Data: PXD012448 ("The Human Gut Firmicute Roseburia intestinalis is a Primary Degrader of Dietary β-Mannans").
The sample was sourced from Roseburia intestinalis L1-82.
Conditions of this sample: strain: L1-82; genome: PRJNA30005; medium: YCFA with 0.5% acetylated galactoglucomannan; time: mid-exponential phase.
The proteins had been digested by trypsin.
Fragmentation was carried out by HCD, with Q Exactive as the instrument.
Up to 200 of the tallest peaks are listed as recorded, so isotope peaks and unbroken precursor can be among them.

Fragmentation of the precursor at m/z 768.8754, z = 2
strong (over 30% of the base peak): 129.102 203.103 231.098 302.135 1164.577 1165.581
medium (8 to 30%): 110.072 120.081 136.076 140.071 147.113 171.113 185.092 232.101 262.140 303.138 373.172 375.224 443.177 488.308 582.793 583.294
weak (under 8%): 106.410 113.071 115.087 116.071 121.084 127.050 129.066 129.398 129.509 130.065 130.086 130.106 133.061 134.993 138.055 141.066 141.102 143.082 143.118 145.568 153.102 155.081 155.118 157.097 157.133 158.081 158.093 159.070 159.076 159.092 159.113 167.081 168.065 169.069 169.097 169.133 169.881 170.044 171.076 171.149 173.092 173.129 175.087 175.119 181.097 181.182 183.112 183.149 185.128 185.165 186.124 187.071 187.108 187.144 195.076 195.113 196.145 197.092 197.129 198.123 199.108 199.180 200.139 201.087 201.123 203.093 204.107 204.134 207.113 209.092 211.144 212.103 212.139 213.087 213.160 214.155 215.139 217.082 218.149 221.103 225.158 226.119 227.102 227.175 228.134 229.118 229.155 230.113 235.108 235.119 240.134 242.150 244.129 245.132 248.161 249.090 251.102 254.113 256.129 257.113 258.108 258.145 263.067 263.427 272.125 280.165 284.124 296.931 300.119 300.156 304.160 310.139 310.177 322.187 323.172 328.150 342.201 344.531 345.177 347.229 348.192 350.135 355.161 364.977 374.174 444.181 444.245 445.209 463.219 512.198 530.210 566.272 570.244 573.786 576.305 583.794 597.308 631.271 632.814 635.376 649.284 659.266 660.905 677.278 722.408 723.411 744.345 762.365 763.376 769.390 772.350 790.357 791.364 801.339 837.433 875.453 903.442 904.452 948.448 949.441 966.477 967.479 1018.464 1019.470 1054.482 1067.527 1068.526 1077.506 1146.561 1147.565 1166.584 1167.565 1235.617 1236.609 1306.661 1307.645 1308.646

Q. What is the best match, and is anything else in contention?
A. TEAAPTEDSFLLDK
Certainty: 99%

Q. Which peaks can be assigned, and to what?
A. 231.098 is b2 | 302.135 is b3 | 203.103 is a2 | 1164.577 is y10 | 129.102 is y1-H2O | 1165.581 is y10 13C | 120.081 is immonium F | 582.793 is y10++ | 147.113 is y1 | 262.140 is y2 | 583.294 is y10++ 13C | 443.177 is internal PTED | 375.224 is y3 | 488.308 is y4 | 232.101 is b2 13C | 303.138 is b3 13C | 373.172 is b4 | 171.113 is internal PT-CO | 284.124 is b3-H2O | 1067.527 is y9 | 1306.661 is y12 | 199.108 is internal PT | 130.086 is y1-NH3 | 1235.617 is y11 | 199.180 is internal LL-CO | 213.087 is b2-H2O | 837.433 is y7 | 1166.584 is y10 13C2 | 1068.526 is y9 13C | 722.408 is y6 | 201.123 is internal LD-CO | 966.477 is y8 | 115.087 is internal AA-CO | 235.108 is internal SF | 244.129 is y2-H2O | 355.161 is b4-H2O | 181.097 is internal PT-H2O | 169.097 is internal AP | 227.175 is internal LL | 1146.561 is y10-H2O | 310.139 is internal PTE-H2O | 201.087 is internal EA | 240.134 is internal AAP | 677.278 is internal PTEDSF | 328.150 is internal PTE | 141.102 is internal AP-CO | 204.107 is a2 13C | 229.118 is internal LD | 173.092 is internal EA-CO | 345.177 is a4 | 530.210 is internal PTEDS | 1147.565 is y10-H2O 13C | 143.082 is internal AA | 635.376 is y5 | 967.479 is y8 13C | 350.135 is internal DSF | 272.125 is internal EAA | 245.132 is y2-H2O 13C | 723.411 is y6 13C | 348.192 is internal SFL | 374.174 is b4 13C | 444.181 is internal PTED 13C | 342.201 is internal LLD | 121.084 is immonium F 13C | 254.113 is internal EAA-H2O | 463.219 is internal DSFL | 583.794 is y10++ 13C2 | 573.786 is y10-H2O++ | 207.113 is internal SF-CO

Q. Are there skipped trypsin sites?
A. None present.

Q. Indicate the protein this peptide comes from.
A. DUF2225 domain-containing protein (RIL182_02824, C7GGI5), residues 36 to 49.

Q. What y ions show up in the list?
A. y1, y2, y3, y4, y5, y6, y7, y8, y9, y10, y11 and y12.

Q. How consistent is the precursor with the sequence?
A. Referenced to the computed m/z of 768.8750, the error is +0.5 ppm.